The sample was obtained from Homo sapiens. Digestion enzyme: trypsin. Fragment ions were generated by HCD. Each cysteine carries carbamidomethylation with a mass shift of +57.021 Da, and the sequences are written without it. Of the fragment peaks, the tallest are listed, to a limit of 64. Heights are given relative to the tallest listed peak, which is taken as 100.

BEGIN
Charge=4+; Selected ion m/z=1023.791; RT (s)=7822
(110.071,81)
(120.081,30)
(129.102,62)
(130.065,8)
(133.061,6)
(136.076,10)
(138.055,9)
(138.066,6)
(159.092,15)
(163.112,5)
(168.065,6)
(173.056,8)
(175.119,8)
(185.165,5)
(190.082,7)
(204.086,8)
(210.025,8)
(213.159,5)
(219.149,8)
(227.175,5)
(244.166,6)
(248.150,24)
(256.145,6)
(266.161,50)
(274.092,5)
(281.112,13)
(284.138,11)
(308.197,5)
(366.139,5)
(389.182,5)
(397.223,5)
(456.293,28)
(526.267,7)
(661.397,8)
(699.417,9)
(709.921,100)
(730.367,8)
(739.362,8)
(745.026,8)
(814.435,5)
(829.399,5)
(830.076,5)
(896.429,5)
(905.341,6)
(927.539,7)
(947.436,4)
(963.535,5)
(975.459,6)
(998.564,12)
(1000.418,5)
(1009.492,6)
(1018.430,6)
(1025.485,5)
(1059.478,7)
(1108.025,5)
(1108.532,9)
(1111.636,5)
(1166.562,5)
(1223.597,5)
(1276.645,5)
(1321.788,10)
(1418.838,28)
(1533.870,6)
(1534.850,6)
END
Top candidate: HKPWLEPTYHGIVTENDN[Deamidated]TVLLDPPLIALDKDAPLR
ID confidence: likely
Lower-ranked matches: HKPWLEPTYHGIVTEN[Deamidated]DNTVLLDPPLIALDKDAPLR - long shot; HKPWLEPTYHGIVTENDNTVLLDPPLIALDKDAPLR via the M+1 peak - long shot
Source protein: Calsyntenin-1 (CLSTN1, O94985); Organism: Homo sapiens
Fragment annotation, assuming the first:
| m/z | ion |
|---|---|
| 175.119 | y(1)+ |
| 456.293 | y(4)+ |
| 699.417 | y(6)+ |
| 814.435 | y(7)+ |
| 927.539 | y(8)+ |
| 998.564 | y(9)+ |
| 1111.636 | y(10)+ |
| 1321.788 | y(12)+ |
| 661.397 | y(12)++ |
| 1418.838 | y(13)+ |
| 709.921 | y(13)++ |
| 1533.870 | y(14)+ |
| 266.161 | b(2)+ |
| 730.367 | b(12)++ |
| 1009.492 | b(17)++ |
| 1223.597 | b(21)++ |
| 248.150 | b(2)-H2O+ |
| 1108.532 | b(19)-H2O++ |
| 185.165 | internal-IV-CO |
| 213.159 | internal-IV |
| 227.175 | internal-LL |
| 256.145 | internal-PW-CO |
| 284.138 | internal-PW |
| 308.197 | internal-PPL |
| 397.223 | internal-PWL |
| 526.267 | internal-PWLE |
| 110.071 | imm. H |
| 136.076 | imm. Y |
| 159.092 | imm. W |